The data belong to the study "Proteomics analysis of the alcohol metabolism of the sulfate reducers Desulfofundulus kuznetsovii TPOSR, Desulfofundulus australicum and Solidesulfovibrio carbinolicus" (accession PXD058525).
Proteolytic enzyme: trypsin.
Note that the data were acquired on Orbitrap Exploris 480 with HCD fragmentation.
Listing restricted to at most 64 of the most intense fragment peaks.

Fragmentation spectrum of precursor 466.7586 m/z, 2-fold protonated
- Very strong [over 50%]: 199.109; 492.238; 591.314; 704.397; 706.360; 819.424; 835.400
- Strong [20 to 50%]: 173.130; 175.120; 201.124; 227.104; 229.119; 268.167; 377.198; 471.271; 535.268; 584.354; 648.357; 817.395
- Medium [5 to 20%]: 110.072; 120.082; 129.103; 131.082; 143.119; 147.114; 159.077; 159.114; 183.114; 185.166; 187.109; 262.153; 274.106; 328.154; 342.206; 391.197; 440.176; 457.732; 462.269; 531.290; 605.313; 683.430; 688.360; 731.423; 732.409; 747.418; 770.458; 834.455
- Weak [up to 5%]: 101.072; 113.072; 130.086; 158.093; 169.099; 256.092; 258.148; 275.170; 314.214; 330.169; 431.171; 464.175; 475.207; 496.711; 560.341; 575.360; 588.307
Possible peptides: {"IDIVTESR": 0.99}
Modified residues: none | Chemical formula: C39H69N11O15 | Intensity explained: 31% | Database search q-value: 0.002 | Neutral mass: 931.503 Da | Order not fixed by the main ion series: none
Annotation: 158.093 is y1-NH3 | 175.120 is y1 | 201.124 is a2 | 229.119 is b2 | 262.153 is y2 | 330.169 is internal-VTE | 342.206 is b3 | 391.197 is y3 | 492.238 is y4 | 591.314 is y5 | 704.397 is y6 | 819.424 is y7